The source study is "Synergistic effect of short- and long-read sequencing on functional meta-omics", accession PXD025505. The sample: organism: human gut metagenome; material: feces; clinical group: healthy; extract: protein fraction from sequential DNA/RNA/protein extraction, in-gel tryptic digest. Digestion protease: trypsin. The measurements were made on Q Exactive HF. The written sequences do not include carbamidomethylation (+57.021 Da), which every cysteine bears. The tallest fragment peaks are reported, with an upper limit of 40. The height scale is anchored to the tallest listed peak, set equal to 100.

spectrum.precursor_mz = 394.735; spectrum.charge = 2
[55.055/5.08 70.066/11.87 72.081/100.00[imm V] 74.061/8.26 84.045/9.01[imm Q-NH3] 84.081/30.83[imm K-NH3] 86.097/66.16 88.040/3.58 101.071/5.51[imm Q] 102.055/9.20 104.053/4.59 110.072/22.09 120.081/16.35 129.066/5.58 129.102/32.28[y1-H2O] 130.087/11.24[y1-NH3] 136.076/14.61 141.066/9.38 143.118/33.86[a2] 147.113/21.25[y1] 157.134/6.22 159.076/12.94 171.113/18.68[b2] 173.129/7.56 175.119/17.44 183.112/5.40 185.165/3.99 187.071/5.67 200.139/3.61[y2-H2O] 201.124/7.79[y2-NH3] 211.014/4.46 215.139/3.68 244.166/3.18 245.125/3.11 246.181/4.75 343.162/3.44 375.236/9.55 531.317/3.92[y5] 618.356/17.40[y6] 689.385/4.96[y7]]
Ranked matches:
* VASGKQAK (75%)
* something else (25%)
Measured neutral mass: 787.455 Da